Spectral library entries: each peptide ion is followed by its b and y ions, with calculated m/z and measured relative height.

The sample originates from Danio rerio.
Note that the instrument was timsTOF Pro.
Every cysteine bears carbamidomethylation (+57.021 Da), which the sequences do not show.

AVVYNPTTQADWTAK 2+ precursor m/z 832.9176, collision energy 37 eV
(1232.591,256) [y11+]
(1118.548,563) [y10+]
(1045.531,243) [b10+]
(1021.495,115) [y9+]
(974.494,128) [b9+]
(920.447,500) [y8+]
(819.400,653) [y7+]
(691.341,230) [y6+]
(644.340,500) [b6+]
(620.304,141) [y5+]
(547.287,602) [b5+]
(505.277,371) [y4+]
(433.245,295) [b4+]
(319.198,999) [y3+]
(270.181,679) [b3+]
(218.150,500) [y2+]

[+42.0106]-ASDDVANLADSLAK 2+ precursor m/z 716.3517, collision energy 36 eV
(1116.589,82) [y11+]
(1001.563,197) [y10+]
(902.494,221) [y9+]
(831.457,311) [y8+]
(828.373,188) [b8+]
(717.414,385) [y7+]
(604.330,237) [y6+]
(601.246,156) [b6+]
(533.293,581) [y5+]
(530.209,557) [b5+]
(431.141,999) [b4+]
(418.266,925) [y4+]
(331.234,336) [y3+]
(316.114,540) [b3+]

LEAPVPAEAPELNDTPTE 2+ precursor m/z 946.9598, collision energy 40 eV
(1547.759,26) [b15+]
(1383.627,32) [y13+]
(1215.538,26) [y11+]
(1104.557,163) [b11+]
(1086.495,134) [y10+]
(1015.458,96) [y9+]
(975.515,52) [b10+]
(918.405,70) [y8+]
(878.462,210) [b9+]
(807.425,111) [b8+]
(789.362,93) [y7+]
(678.382,198) [b7+]
(676.278,90) [y6+]
(607.345,35) [b6+]
(562.235,119) [y5+]
(510.292,664) [b5+]
(447.209,361) [y4+]
(411.224,157) [b4+]
(346.161,999) [y3+]
(314.171,99) [b3+]
(249.108,151) [y2+]
(243.134,26) [b2+]

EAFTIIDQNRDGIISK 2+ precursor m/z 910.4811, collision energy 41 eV
(1673.849,89) [b15+]
(1586.817,287) [b14+]
(1472.807,287) [y13+]
(1303.628,188) [b11+]
(1258.675,336) [y11+]
(1188.601,188) [b10+]
(1145.591,326) [y10+]
(1030.564,188) [y9+]
(918.457,99) [b8+]
(902.505,99) [y8+]
(790.398,396) [b7+]
(788.462,247) [y7+]
(675.371,208) [b6+]
(632.361,208) [y6+]
(562.287,326) [b5+]
(517.334,999) [y5+]
(449.203,564) [b4+]
(348.155,366) [b3+]
(347.229,831) [y3+]
(234.145,247) [y2+]

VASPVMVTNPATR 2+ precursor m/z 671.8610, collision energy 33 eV
(1243.646,66) [y12+]
(1172.609,60) [y11+]
(1085.577,152) [y10+]
(996.518,60) [b10+]
(988.524,152) [y9+]
(899.466,126) [b9+]
(889.456,556) [y8+]
(758.416,609) [y7+]
(684.375,73) [b7+]
(659.347,999) [y6+]
(585.307,331) [b6+]
(558.299,152) [y5+]
(454.266,146) [b5+]
(444.257,576) [y4+]
(355.198,185) [b4+]
(276.167,238) [y2+]

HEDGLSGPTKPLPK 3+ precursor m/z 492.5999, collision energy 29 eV
(1022.490,115) [b10+]
(924.551,354) [y9+]
(894.395,195) [b9+]
(837.519,407) [y8+]
(780.498,274) [y7+]
(696.295,310) [b7+]
(683.445,203) [y6+]
(665.344,442) [b13++]
(582.397,760) [y5+]
(560.275,539) [b11++]
(552.241,354) [b5+]
(454.302,999) [y4+]
(439.157,760) [b4+]
(419.263,521) [y8++]
(382.136,513) [b3+]
(267.109,416) [b2+]
(244.166,186) [y2+]

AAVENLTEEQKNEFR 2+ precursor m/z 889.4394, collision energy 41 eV
(1536.729,146) [y12+]
(1456.691,53) [b13+]
(1293.643,58) [y10+]
(1180.559,257) [y9+]
(1085.511,123) [b10+]
(1079.512,263) [y8+]
(957.452,280) [b9+]
(950.469,286) [y7+]
(828.410,257) [b8+]
(821.426,199) [y6+]
(699.367,140) [b7+]
(693.368,129) [y5+]
(598.320,327) [b6+]
(565.273,315) [y4+]
(485.235,88) [b5+]
(451.230,234) [y3+]
(371.193,240) [b4+]
(322.187,999) [y2+]
(242.150,76) [b3+]

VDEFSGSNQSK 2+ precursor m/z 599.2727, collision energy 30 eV
(1098.470,189) [y10+]
(983.443,878) [y9+]
(854.400,702) [y8+]
(836.342,135) [b8+]
(707.332,851) [y7+]
(635.267,567) [b6+]
(620.300,580) [y6+]
(578.246,999) [b5+]
(563.278,675) [y5+]
(491.214,283) [b4+]
(476.246,756) [y4+]
(362.203,554) [y3+]
(344.145,567) [b3+]
(215.103,783) [b2+]

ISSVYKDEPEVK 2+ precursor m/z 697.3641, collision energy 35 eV
(1247.615,247) [b11+]
(1193.605,101) [y10+]
(1148.547,168) [b10+]
(1007.504,393) [y8+]
(922.452,270) [b8+]
(844.441,561) [y7+]
(793.409,427) [b7+]
(716.346,999) [y6+]
(601.319,505) [y5+]
(550.287,258) [b5+]
(472.277,864) [y4+]
(387.224,236) [b4+]
(375.224,427) [y3+]
(288.155,505) [b3+]
(246.181,483) [y2+]

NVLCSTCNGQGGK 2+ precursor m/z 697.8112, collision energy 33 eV
(1248.510,149) [b12+]
(1181.504,421) [y11+]
(1134.467,297) [b10+]
(1068.420,405) [y10+]
(1006.408,281) [b9+]
(908.389,272) [y9+]
(835.344,231) [b7+]
(821.357,694) [y8+]
(720.309,561) [y7+]
(675.313,330) [b6+]
(574.265,182) [b5+]
(560.279,999) [y6+]
(487.233,405) [b4+]
(446.236,487) [y5+]
(389.214,405) [y4+]
(327.203,528) [b3+]
(261.156,371) [y3+]
(214.119,528) [b2+]
(204.134,421) [y2+]

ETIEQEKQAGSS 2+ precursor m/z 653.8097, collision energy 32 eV
(1114.537,131) [b10+]
(1076.522,571) [y10+]
(1057.516,214) [b9+]
(986.479,797) [b8+]
(963.438,678) [y9+]
(858.420,416) [b7+]
(834.395,274) [y8+]
(730.325,428) [b6+]
(706.337,999) [y7+]
(601.283,262) [b5+]
(577.294,797) [y6+]
(473.224,690) [b4+]
(449.199,511) [y5+]
(344.182,523) [b3+]
(321.140,285) [y4+]
(231.098,404) [b2+]

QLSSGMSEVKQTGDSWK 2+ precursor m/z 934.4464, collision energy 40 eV
(1264.617,180) [y11+]
(1047.514,200) [b10+]
(949.474,959) [y8+]
(821.379,819) [y7+]
(693.320,539) [y6+]
(604.276,539) [b6+]
(592.273,579) [y5+]
(535.251,719) [y4+]
(473.235,959) [b5+]
(420.224,999) [y3+]
(416.214,619) [b4+]